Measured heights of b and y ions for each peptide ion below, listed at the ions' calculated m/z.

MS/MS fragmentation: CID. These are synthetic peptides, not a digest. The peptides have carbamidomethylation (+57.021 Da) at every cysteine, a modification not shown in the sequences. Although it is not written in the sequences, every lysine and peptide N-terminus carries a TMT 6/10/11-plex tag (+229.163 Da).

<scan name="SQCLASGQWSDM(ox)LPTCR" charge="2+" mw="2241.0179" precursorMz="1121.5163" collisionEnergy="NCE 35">
<mz>533.250 605.291 718.376 789.413 793.370 876.445 995.428 1061.525 1181.508 1247.604 1449.663 1453.620 1524.657 1709.782</mz>
<intensity>33 22 22 33 44 22 11 33 11 11 100 22 11 22</intensity>
<ion>"y4" "b3" "b4" "b5" "y6" "b6" "y8" "b8" "y9" "b9" "b11" "y12" "y13" "b13"</ion>
</scan>

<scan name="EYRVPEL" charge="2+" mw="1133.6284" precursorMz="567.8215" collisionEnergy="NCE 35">
<mz>358.197 359.213 389.226 437.753 457.266 502.274 522.276 613.367 678.377 776.430 777.446</mz>
<intensity>30 30 12 9 7 100 12 2 12 35 23</intensity>
<ion>"y3" "b1" "b4^2" "b5^2" "y4" "b6^2" "b2" "y5" "b3" "y6" "b4"</ion>
</scan>

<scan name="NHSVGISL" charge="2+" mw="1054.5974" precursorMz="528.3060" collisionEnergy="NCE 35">
<mz>219.134 332.218 334.190 344.213 362.701 389.239 419.243 462.759 481.272 488.308 568.304 575.340 667.372 724.394 837.478</mz>
<intensity>13 1 9 2 100 3 81 70 9 4 10 2 23 16 18</intensity>
<ion>"y2" "y3" "b4^2" "b1" "b5^2" "y4" "b6^2" "b7^2" "b2" "y5" "b3" "y6" "b4" "b5" "b6"</ion>
</scan>

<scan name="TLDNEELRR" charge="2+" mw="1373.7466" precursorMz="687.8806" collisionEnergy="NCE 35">
<mz>287.177 331.220 408.720 444.304 522.775 559.329 573.347 600.825 673.372 702.389 802.414 816.432 931.459 1044.543 1200.642</mz>
<intensity>1 5 5 14 3 100 9 39 82 3 13 54 24 8 55</intensity>
<ion>"y4^2" "y2" "y6^2" "y3" "y8^2" "b3" "y4" "b8^2" "b4" "y5" "b5" "y6" "y7" "y8" "b8"</ion>
</scan>

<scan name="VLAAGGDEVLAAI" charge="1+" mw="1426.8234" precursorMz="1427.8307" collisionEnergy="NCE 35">
<mz>442.323 513.360 584.397 641.418 698.440 813.467 942.509 1041.578 1154.662 1225.699 1296.736</mz>
<intensity>6 11 13 7 5 54 57 84 93 100 78</intensity>
<ion>"b2" "b3" "b4" "b5" "b6" "b7" "b8" "b9" "b10" "b11" "b12"</ion>
</scan>

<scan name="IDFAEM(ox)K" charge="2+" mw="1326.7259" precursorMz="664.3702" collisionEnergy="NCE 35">
<mz>458.281 805.429 870.459 985.486</mz>
<intensity>100 40 40 20</intensity>
<ion>"b2" "b5" "y5" "y6"</ion>
</scan>

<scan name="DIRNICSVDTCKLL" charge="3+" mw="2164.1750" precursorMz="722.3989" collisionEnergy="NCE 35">
<mz>307.695 345.197 364.716 421.258 458.281 489.778 501.274 544.790 594.324 602.444 614.382 651.837 702.361 728.425 762.474 782.376 841.509 854.458 863.522 911.000 961.005 978.549 1017.547 1077.618 1088.572 1164.650 1187.640 1302.667 1324.680</mz>
<intensity>3 21 4 1 2 3 5 5 10 11 2 100 7 1 8 4 1 3 45 68 5 13 1 4 1 3 2 3 1</intensity>
<ion>"b3^2" "b1" "b4^2" "b5^2" "b2" "y6^2" "b6^2" "b7^2" "b8^2" "y3" "b3" "b9^2" "b10^2" "b4" "y4" "b11^2" "b5" "y12^2" "y5" "y13^2" "b12^2" "y6" "b13^2" "y7" "b7" "y8" "b8" "b9" "y9"</ion>
</scan>

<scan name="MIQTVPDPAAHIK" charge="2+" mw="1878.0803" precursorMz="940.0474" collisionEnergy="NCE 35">
<mz>361.211 376.276 433.276 474.295 489.360 539.316 602.353 626.419 695.871 697.456 703.401 752.413 759.946 768.493 802.469 865.546 899.522 980.573 1014.549 1077.625 1176.694 1182.639 1253.676 1277.741 1390.735 1405.800 1503.819 1518.884</mz>
<intensity>5 10 1 7 9 3 11 9 2 6 20 3 2 2 41 100 9 2 60 49 7 2 5 7 5 2 5 3</intensity>
<ion>"b1" "y1" "y6^2" "b2" "y2" "y8^2" "b3" "y3" "b11^2" "y4" "b4" "b12^2" "y12^2" "y5" "b5" "y6" "b6" "y7" "b7" "y8" "y9" "b9" "b10" "y10" "b11" "y11" "b12" "y12"</ion>
</scan>

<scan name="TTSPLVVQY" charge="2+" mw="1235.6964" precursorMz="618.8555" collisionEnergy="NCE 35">
<mz>310.140 409.208 432.266 508.277 519.298 718.413 729.434 828.503 927.571 1055.630</mz>
<intensity>24 29 1 4 14 8 14 100 65 4</intensity>
<ion>"y2" "y3" "b2" "y4" "b3" "y6" "b5" "b6" "b7" "b8"</ion>
</scan>

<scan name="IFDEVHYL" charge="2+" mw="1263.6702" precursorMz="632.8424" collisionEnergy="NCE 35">
<mz>295.165 432.224 485.763 531.293 567.295 605.350 660.335 734.392 833.461 970.520</mz>
<intensity>3 8 100 6 31 14 4 17 46 9</intensity>
<ion>"y2" "y3" "b6^2" "y4" "b7^2" "b3" "y5" "b4" "b5" "b6"</ion>
</scan>

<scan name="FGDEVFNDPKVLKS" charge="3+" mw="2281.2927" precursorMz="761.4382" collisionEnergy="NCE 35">
<mz>549.287 565.389 576.392 622.903 675.460 678.330 777.398 867.514 953.538 1038.509 1153.536</mz>
<intensity>5 100 1 1 1 1 1 7 2 1 32</intensity>
<ion>"b3" "y6^2" "y3" "y7^2" "y4" "b4" "b5" "y11^2" "y13^2" "b7" "b8"</ion>
</scan>

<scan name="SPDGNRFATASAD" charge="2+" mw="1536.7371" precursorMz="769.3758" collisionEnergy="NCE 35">
<mz>317.202 414.255 419.706 428.727 464.199 502.262 529.282 537.780 562.752 586.303 588.304 611.278 623.823 667.339 682.304 700.346 702.857 838.405 856.447 952.448 1003.516 1009.470 1074.553 1124.497 1221.549 1246.638</mz>
<intensity>17 5 1 8 2 3 86 7 2 3 15 2 20 48 5 7 54 4 4 1 1 100 3 2 31 2</intensity>
<ion>"b1" "b2" "y8^2" "b6^2" "y5" "b7^2" "b3" "b8^2" "y11^2" "b4" "b9^2" "y12^2" "b10^2" "b11^2" "y7" "b5" "b12^2" "y8" "b6" "y9" "b7" "y10" "b8" "y11" "y12" "b10"</ion>
</scan>

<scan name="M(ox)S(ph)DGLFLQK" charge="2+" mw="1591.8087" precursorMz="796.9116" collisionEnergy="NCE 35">
<mz>376.276 377.206 382.747 504.334 544.204 608.812 617.418 659.231 716.252 764.487 829.336 877.571 934.592 976.405 1049.619 1089.489 1216.618 1217.547</mz>
<intensity>6 2 2 4 2 19 4 10 86 100 3 1 22 2 8 2 1 3</intensity>
<ion>"y1" "b1" "y4^2" "y2" "b2" "y8^2" "y3" "b3" "b4" "y4" "b5" "y5" "y6" "b6" "y7" "b7" "y8" "b8"</ion>
</scan>

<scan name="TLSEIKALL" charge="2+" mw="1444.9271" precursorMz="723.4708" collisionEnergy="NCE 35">
<mz>331.218 444.302 531.334 565.863 601.381 657.924 660.377 673.481 773.461 786.565 915.608 1002.640 1115.724</mz>
<intensity>8 7 5 32 72 100 15 11 7 13 5 15 10</intensity>
<ion>"b1" "b2" "b3" "b6^2" "b7^2" "b8^2" "b4" "y4" "b5" "y5" "y6" "y7" "y8"</ion>
</scan>